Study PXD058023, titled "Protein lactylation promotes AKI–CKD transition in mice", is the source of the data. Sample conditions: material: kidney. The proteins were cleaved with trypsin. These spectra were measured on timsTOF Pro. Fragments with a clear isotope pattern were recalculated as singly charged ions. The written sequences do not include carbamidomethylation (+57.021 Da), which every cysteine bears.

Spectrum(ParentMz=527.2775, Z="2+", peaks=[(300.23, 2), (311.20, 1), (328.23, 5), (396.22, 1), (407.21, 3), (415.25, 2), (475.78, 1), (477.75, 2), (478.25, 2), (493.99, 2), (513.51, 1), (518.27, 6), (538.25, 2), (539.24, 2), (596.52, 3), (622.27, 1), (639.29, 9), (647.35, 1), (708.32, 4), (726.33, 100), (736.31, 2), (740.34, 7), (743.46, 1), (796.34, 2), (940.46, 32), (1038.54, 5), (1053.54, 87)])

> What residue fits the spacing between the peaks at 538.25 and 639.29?
The observed gap, 101.04, agrees with the residue mass of threonine (T), 101.05.

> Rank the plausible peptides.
{"IK[hydroxyisobutyryl]STMMTR": "probable"}

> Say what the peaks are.
300.23 a2+
311.20 b2-NH3+
328.23 b2+
407.21 y3+
415.25 b3+
518.27 p-H2O++
538.25 y4+
622.27 y5-NH3+
639.29 y5+
647.35 b5+
708.32 y6-H2O+
726.33 y6+
940.46 y7+
1053.54 p+

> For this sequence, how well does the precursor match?
Calculated m/z 527.2752 implies an error of +4.4 ppm.